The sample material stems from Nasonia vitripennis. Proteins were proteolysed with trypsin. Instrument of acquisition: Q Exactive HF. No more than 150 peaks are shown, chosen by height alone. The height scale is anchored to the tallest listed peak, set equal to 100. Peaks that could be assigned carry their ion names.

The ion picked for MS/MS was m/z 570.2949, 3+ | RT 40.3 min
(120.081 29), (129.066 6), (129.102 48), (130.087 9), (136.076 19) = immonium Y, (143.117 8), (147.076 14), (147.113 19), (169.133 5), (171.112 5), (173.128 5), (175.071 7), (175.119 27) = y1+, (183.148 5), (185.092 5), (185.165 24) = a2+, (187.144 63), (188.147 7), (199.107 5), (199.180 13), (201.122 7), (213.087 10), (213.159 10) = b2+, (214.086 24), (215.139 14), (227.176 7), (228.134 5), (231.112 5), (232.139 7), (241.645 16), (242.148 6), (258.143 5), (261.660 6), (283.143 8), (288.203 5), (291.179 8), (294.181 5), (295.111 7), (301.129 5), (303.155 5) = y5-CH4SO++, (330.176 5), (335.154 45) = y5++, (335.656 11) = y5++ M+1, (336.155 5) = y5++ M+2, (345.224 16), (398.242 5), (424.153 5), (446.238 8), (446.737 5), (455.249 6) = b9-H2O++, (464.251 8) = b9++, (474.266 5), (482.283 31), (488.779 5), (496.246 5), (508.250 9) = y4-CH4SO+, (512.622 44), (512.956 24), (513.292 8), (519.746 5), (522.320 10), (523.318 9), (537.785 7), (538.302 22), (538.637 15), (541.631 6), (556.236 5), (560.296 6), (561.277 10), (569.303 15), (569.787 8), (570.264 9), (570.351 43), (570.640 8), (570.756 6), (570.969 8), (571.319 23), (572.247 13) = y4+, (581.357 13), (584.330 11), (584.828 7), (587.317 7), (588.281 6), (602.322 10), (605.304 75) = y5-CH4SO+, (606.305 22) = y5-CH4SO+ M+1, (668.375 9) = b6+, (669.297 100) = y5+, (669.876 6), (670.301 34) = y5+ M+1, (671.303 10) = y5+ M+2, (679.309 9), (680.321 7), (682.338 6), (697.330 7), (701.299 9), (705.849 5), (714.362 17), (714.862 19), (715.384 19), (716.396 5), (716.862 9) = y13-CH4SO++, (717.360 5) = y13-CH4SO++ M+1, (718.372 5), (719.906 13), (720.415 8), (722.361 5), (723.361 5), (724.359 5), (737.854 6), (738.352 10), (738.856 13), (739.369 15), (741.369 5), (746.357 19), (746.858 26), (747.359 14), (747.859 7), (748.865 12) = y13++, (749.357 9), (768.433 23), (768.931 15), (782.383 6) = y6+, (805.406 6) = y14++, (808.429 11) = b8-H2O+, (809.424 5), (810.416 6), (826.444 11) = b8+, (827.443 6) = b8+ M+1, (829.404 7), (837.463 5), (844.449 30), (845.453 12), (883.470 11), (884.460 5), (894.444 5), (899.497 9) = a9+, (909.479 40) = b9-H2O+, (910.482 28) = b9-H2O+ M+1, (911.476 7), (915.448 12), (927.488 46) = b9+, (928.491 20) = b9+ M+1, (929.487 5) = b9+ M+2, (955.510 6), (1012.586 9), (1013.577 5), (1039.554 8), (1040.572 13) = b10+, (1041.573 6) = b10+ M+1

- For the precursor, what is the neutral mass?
  It is 1707.863 Da, since (m/z − 1.00728) × 3 gives that value.

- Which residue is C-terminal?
  It is arginine (R).

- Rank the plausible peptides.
  VLSRPDASTLPSM(ox)YR (confidence 0.99)

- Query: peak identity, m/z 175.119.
  What appears at m/z 175.119 is y1+, namely the last residue (R), charge 1+.

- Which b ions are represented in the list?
  b2, b6, b8, b9 and b10.